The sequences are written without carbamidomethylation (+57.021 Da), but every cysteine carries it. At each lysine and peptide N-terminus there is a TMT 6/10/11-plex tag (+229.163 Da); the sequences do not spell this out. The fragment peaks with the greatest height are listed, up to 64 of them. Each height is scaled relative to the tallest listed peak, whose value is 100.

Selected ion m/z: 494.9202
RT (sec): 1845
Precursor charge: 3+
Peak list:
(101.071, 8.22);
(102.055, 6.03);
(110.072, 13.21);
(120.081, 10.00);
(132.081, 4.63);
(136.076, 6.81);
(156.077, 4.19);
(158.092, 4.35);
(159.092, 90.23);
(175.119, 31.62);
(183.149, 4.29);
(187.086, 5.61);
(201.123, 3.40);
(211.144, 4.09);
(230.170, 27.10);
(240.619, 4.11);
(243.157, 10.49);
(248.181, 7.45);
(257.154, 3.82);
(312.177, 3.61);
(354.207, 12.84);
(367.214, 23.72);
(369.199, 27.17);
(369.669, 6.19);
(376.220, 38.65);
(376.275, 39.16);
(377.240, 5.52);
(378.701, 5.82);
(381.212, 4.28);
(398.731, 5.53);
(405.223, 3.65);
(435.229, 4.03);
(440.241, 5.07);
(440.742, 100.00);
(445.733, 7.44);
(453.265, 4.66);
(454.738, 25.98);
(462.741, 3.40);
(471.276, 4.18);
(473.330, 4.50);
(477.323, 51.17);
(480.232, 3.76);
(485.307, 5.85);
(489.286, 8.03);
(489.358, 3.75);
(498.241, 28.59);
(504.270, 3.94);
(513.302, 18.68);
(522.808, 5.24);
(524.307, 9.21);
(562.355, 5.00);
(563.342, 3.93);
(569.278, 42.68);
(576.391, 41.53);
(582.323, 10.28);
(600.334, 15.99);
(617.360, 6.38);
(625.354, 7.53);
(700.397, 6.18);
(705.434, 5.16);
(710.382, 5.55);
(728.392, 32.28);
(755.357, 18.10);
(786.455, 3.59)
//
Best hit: PWSQWAEGHR (confidence 0.99)
Chemical formula: C65[13C]4H96N19[15N]O17; Monoisotopic mass: 1481.7367 Da; Error: +1.4 ppm; Explained intensity: 44%; Cleavages seen: 8 of 9; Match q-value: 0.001; Taxon: Oceanidesulfovibrio marinus
Peak labels: 175.12 y1; 312.18 y2; 369.20 y3; 498.24 y4; 569.28 y5; 755.36 y6; 513.30 b2; 600.33 b3; 728.39 b4; 158.09 y1-NH3; 480.23 y4-H2O; 240.62 y4-H2O(2+); 369.67 y6-NH3(2+); 582.32 b3-H2O; 710.38 b4-H2O; 485.31 a2; 700.40 a4; 101.07 imm Q; 102.06 imm E; 110.07 imm H; 159.09 imm W; 230.17 cleaved tag

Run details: The sample is from Oceanidesulfovibrio marinus. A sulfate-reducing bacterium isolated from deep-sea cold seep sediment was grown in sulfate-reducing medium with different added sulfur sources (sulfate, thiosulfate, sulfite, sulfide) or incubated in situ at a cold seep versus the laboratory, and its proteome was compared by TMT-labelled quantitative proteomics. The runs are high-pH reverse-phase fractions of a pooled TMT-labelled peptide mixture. Conditions of this sample: run type: fraction series; strain: CS1; material: cells. Digested with trypsin. The mass spectrometer used was Q Exactive Plus, with HCD as the fragmentation method.